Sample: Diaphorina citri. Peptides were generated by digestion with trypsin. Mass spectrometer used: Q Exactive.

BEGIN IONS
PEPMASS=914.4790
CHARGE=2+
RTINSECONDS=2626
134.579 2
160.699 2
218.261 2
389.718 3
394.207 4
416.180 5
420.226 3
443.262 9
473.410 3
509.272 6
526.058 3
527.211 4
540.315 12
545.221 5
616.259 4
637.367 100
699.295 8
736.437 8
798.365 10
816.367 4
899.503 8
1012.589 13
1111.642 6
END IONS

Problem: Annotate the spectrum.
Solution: 394.207 internal-PPGAA, 416.180 b5, 420.226 internal-PPPGA, 443.262 y5, 527.211 b6-H2O, 540.315 y6, 545.221 b6, 616.259 b7, 637.367 y7, 699.295 b8-H2O, 736.437 y8, 798.365 b9-H2O, 816.367 b9, 899.503 y9, 1012.589 y10, 1111.642 y11

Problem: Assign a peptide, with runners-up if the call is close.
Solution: {"DATGAEATVIYVPPPGAAK": "99%"}

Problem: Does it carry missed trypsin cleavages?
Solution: It has none.

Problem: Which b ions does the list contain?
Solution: b5, b6, b7 and b9.

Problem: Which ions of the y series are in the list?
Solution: y5, y6, y7, y8, y9, y10 and y11.